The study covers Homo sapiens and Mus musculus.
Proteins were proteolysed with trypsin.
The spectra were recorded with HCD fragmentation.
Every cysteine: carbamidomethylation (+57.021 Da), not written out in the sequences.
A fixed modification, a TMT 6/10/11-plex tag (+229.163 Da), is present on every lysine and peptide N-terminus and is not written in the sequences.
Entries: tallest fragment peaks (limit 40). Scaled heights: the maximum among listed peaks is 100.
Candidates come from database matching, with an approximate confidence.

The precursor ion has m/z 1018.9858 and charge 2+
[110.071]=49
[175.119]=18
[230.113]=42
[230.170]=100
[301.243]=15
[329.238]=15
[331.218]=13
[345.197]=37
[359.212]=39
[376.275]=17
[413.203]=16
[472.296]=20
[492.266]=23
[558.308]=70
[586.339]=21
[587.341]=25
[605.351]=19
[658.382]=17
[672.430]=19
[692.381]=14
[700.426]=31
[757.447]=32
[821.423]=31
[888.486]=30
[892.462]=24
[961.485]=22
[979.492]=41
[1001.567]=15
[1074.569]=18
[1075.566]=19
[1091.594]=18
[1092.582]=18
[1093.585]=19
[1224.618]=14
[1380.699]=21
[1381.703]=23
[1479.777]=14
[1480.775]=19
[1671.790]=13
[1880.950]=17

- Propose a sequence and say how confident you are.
  DFLSEASIMGQFDHPN - high, 99%

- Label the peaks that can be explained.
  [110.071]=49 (imm. H)
[175.119]=18 (none)
[230.113]=42 (y2)
[230.170]=100 (intact tag)
[301.243]=15 (none)
[329.238]=15 (none)
[331.218]=13 (none)
[345.197]=37 (b1)
[359.212]=39 (none)
[376.275]=17 (none)
[413.203]=16 (none)
[472.296]=20 (none)
[492.266]=23 (b2)
[558.308]=70 (none)
[586.339]=21 (none)
[587.341]=25 (b3-H2O)
[605.351]=19 (b3)
[658.382]=17 (none)
[672.430]=19 (none)
[692.381]=14 (b4)
[700.426]=31 (none)
[757.447]=32 (none)
[821.423]=31 (b5)
[888.486]=30 (none)
[892.462]=24 (b6)
[961.485]=22 (b7-H2O)
[979.492]=41 (b7)
[1001.567]=15 (none)
[1074.569]=18 (b8-H2O)
[1075.566]=19 (b8-H2O isotope)
[1091.594]=18 (none)
[1092.582]=18 (b8)
[1093.585]=19 (b8 isotope)
[1224.618]=14 (none)
[1380.699]=21 (none)
[1381.703]=23 (none)
[1479.777]=14 (none)
[1480.775]=19 (none)
[1671.790]=13 (none)
[1880.950]=17 (none)

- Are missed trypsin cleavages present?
  No missed cleavages.

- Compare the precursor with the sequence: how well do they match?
  Theory gives m/z 1018.9829; the error is then +2.9 ppm.

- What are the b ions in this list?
  b1, b2, b3, b4, b5, b6, b7 and b8.

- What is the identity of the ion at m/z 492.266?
  m/z 492.266 is due to b2, that is, the first 2 residues (DF), charge 1+.